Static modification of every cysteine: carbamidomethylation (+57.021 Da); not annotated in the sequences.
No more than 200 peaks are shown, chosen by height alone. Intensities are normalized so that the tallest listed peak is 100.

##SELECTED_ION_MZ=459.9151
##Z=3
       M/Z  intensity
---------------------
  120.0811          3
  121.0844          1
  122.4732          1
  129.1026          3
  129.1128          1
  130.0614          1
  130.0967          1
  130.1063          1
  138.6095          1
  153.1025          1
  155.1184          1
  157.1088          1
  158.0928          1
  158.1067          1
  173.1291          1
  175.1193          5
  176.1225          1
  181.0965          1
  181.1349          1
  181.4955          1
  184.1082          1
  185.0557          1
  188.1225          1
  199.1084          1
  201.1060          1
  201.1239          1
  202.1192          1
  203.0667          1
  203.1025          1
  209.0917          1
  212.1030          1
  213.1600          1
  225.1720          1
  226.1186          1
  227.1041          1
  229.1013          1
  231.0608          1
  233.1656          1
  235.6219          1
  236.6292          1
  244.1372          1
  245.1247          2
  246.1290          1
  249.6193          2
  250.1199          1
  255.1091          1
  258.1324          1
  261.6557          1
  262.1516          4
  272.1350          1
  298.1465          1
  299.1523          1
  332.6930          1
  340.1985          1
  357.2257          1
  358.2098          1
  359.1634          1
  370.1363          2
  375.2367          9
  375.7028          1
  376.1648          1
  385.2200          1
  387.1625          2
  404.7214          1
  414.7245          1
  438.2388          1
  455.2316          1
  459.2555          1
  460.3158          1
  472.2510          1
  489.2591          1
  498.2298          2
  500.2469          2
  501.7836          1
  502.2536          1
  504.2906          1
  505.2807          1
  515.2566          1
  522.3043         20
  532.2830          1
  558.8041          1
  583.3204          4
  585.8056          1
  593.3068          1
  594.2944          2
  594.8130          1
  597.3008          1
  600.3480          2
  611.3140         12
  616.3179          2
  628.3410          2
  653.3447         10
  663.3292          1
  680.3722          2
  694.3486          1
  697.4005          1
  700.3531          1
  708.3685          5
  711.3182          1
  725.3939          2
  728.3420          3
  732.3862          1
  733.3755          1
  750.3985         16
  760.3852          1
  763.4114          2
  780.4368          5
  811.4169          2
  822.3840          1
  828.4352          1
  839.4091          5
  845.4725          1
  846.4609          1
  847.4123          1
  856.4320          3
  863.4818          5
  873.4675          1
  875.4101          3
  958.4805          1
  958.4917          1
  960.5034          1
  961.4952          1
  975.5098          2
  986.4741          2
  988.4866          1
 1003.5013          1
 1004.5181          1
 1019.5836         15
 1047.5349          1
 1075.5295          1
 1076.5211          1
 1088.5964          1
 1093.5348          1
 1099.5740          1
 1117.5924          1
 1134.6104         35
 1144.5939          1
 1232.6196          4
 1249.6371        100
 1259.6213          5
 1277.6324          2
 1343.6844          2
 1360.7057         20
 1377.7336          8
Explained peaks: y1 175.1193, y2 262.1516, y3 375.2367, y3^2 188.1225, y4 522.3043, y4^2 261.6557, y5 653.3447, y6 750.3985, y6^2 375.7028, y7 863.4818, y8 1019.5836, y9 1134.6104, y10 1249.6371, b4 515.2566, b4^2 258.1324, b5 628.3410, b6 725.3939, b7 856.4320, b8 1003.5013, b8^2 502.2536, y1-H2O 157.1088, y1-NH3 158.0928, y2-NH3 245.1247, y3-H2O 357.2257, y3-NH3 358.2098, y4-H2O 504.2906, y4-NH3 505.2807, y6-H2O 732.3862, y6-NH3 733.3755, y7-H2O 845.4725, y7-NH3 846.4609, y8-NH3^2 501.7836, y9-NH3 1117.5924, y10-NH3 1232.6196, y10-H2O^2 616.3179, b2-H2O 226.1186, b2-NH3 227.1041, b4-NH3 498.2298, b4-NH3^2 249.6193, b5-NH3 611.3140, b6-NH3 708.3685, b7-NH3 839.4091, b8-NH3 986.4741, b10-H2O^2 593.3068, a5 600.3480, a6 697.4005, a7 828.4352, a8 975.5098, parent 1377.7336, internal LS-CO 173.1291, internal PM-CO 201.1060, internal LS 201.1239, internal DD-CO 203.0667, internal PM 229.1013, internal DD 231.0608, internal DR 272.1350, internal DRL 385.2200, internal DDR 387.1625, internal DDRL 500.2469, imm F 120.0811, imm R 129.1128, imm F 13C 121.0844, y1 13C 176.1225, y2-NH3 13C 246.1290, b4-NH3^2 13C 250.1199
Plausible peptides:
- KDDRLPMFLSR (firm, 99%)
Modifications: none; Monoisotopic mass: 1376.7235 Da; Precursor error: +0.0 ppm; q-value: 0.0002; Neutral mass: 1376.723 Da

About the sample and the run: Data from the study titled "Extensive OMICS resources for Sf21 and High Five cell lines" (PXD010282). Species in the dataset: Spodoptera frugiperda and Trichoplusia ni. The protease used was trypsin. Multiply charged fragments may be listed at their singly charged m/z, since the data were charge-deconvoluted.